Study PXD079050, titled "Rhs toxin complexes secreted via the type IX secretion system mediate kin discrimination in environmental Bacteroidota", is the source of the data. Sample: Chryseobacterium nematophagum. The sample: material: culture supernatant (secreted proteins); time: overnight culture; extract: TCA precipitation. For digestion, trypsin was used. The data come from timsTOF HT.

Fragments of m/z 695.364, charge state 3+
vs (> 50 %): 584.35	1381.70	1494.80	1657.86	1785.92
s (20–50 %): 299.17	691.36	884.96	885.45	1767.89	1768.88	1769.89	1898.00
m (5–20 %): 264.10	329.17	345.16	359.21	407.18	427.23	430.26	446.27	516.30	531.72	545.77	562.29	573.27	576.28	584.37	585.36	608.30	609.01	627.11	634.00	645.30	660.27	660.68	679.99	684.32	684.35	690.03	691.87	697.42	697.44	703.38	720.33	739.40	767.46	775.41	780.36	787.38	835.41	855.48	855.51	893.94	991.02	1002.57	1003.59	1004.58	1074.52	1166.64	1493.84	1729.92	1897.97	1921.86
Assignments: y3+ at 359.21, y5+ at 584.35, y6+ at 697.44, y8+ at 855.51, y9+ at 1002.57, y12+ at 1381.70, y12++ at 691.36, y13+ at 1494.80, y14+ at 1657.86, y15+ at 1785.92, b3+ at 299.17, b4+ at 427.23, b6+ at 703.38, y13-NH3++ at 739.40, y15-H2O+ at 1767.89, y15-NH3+ at 1768.88, y15-NH3++ at 884.96, b5-NH3+ at 573.27, y15-NH3+ M+1 at 1769.89
Best match: NALQYISEYFSAIPKPSR
Certainty: very strong
Molecular formula: C96H146N24O28
Intensity explained: 63%
Protein match: Insulinase family protein (D1632_17965, A0A3M7L9G8)
Location: 231-248